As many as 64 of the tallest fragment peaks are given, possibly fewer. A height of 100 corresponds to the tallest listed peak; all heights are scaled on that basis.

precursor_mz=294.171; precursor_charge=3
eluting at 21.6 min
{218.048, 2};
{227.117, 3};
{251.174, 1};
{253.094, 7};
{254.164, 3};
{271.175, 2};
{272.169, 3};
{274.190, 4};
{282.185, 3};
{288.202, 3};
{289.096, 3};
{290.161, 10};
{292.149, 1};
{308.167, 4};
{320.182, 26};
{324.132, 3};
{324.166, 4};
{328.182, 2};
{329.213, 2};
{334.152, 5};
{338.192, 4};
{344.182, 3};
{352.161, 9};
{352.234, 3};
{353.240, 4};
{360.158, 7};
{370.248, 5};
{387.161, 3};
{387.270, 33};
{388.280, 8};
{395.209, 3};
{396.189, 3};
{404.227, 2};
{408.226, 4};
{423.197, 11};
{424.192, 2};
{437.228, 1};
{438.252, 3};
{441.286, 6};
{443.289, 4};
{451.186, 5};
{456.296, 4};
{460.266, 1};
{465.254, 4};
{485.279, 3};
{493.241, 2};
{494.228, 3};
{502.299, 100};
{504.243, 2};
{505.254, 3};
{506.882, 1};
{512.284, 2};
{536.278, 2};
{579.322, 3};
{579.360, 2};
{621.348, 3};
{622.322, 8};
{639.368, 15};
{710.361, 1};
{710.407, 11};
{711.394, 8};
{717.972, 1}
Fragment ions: 288.202 (y(2)+) | 387.270 (y(3)+) | 502.299 (y(4)+) | 639.368 (y(5)+) | 320.182 (y(5)++) | 710.407 (y(6)+) | 494.228 (b(5)+) | 271.175 (y(2)-NH3+) | 370.248 (y(3)-NH3+) | 485.279 (y(4)-NH3+) | 621.348 (y(5)-H2O+) | 622.322 (y(5)-NH3+) | 253.094 (int. HD) | 324.132 (int. AHD) | 352.161 (int. HDV) | 423.197 (int. VAHD)
Proposed peptide: AVAHDVLR, confident, 99%
Monoisotopic mass: 879.4926 Da | Protein match: AAA domain-containing protein (CE91St7_36950, A0A076IS36) | Position in protein: 294-301 | Taxon: Phocaeicola dorei | Measured neutral mass: 879.491 Da | Order not shown by the fragments: A1-V2, L7-R8

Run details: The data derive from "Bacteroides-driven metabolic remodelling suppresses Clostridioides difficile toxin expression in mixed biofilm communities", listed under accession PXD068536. Organism of origin: Phocaeicola dorei CL02T00C15. Conditions of this sample: strain: CL02T00C15; medium: SAB+ broth. The proteins had been digested by trypsin. MS used: timsTOF Pro.